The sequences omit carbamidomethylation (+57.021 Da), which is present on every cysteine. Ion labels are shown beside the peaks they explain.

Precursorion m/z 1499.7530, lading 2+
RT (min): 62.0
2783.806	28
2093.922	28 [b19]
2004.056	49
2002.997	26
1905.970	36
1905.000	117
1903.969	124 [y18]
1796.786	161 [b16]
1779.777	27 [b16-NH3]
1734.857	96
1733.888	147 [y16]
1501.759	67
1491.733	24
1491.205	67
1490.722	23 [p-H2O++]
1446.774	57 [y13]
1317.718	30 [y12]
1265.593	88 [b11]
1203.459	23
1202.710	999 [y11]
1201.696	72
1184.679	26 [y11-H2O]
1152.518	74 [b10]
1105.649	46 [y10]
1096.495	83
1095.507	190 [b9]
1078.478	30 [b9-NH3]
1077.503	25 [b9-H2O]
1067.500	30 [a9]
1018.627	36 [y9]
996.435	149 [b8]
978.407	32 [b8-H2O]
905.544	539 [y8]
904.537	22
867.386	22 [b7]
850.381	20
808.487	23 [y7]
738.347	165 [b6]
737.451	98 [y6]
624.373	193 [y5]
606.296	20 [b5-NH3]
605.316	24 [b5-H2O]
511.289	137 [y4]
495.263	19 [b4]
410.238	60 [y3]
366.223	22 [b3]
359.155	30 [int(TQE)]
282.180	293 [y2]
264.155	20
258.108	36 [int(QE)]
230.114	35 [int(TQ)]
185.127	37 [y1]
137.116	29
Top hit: K[+8.0142]TQEQDEEVGLGTEEDPSLPALLTQPR[+10.0083] (99%)
Elemental formula: C114[13C]12H206N28[15N]6O49; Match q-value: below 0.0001; From protein: DNA-directed RNA polymerase I subunit RPA1 (POLR1A, O95602); Protein's organism: Homo sapiens; Order taken from the database: K1-Q3, Q5-D6, G12-E14

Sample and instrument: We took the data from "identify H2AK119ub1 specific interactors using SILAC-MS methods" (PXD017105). This one is from Homo sapiens. The protease here was trypsin. MS2 spectra: HCD, acquired on Q Exactive.